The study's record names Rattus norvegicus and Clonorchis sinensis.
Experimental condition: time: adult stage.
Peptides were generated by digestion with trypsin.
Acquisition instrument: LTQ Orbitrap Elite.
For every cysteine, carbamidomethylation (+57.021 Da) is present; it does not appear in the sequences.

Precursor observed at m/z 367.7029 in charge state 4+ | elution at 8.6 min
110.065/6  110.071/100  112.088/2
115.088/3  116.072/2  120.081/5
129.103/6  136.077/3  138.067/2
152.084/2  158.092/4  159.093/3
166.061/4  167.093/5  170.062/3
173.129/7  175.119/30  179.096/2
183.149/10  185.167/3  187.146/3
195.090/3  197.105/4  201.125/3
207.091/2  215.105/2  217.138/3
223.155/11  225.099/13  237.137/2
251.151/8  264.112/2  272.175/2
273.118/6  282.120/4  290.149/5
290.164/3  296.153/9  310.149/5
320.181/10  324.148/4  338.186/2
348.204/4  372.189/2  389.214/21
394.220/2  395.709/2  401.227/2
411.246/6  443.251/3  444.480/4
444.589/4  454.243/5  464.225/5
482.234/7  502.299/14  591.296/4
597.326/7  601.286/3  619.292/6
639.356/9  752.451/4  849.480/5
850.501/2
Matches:
  HSLSGHPIHIVDR 99%
Mods: none
Elemental formula: C64H102N22O18
Calculated monoisotopic mass: 1466.7742 Da
Precursor error: +5.6 ppm
Organism: Clonorchis sinensis
Peptide ends: one end was not made by the enzyme
Ions assigned: {"110.071": "imm. H", "175.119": "y1", "389.214": "y3", "502.299": "y4", "225.099": "b2", "223.155": "internal IH-CO", "320.181": "y5^2+", "639.356": "y5", "251.151": "internal IH", "173.129": "internal SL-CO", "482.234": "b5", "619.292": "b6", "273.118": "y2-NH3", "464.225": "b5-H2O", "290.149": "y2", "454.243": "a5", "849.480": "y7", "310.149": "b6^2+", "591.296": "a6", "282.120": "internal SGH", "348.204": "internal HPI", "158.092": "y1-NH3", "197.105": "a2", "752.451": "y6", "201.125": "internal SL", "601.286": "b6-H2O", "372.189": "y3-NH3", "112.088": "imm. R-NH3", "207.091": "b2-H2O", "338.186": "b3"}